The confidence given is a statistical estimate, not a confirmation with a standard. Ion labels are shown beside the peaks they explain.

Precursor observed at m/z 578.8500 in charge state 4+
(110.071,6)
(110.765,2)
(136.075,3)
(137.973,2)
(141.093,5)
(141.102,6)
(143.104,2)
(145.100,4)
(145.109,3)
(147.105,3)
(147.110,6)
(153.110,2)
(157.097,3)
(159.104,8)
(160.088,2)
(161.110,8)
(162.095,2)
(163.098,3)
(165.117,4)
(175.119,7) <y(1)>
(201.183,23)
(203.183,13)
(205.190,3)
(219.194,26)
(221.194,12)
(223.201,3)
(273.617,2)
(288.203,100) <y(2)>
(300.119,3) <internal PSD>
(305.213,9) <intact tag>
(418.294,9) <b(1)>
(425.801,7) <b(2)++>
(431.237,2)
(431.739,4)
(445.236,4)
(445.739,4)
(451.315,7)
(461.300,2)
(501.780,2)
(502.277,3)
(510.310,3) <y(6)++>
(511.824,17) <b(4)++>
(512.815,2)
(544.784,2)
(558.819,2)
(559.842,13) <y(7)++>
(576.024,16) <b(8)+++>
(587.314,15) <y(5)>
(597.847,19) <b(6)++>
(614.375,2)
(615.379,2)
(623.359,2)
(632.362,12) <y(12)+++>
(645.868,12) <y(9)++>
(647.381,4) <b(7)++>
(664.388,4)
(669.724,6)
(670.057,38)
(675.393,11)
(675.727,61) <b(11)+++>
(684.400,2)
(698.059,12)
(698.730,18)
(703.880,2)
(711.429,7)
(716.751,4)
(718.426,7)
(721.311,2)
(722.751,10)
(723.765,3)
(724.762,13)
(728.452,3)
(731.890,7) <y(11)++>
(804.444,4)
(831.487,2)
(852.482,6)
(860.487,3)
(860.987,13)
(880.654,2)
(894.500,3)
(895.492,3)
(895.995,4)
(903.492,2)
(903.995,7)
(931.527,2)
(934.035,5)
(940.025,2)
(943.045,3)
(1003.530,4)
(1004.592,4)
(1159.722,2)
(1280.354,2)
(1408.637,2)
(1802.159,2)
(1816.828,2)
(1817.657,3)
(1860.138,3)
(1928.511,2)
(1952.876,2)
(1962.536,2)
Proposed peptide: [iTRAQ8plex]-LK[iTRAQ8plex]GDGDVK[iTRAQ8plex]PSDLR [very strong, 99%]
Modifications: an iTRAQ 8-plex tag on the N-terminus, an iTRAQ 8-plex tag on K2 and an iTRAQ 8-plex tag on K8
Order not fixed by the main ion series: G3-D4, G5-D6, P9-D11

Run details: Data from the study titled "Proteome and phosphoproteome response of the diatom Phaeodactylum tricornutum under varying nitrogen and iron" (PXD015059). Organism of origin: Phaeodactylum tricornutum. The peptides were measured on LTQ Orbitrap Velos.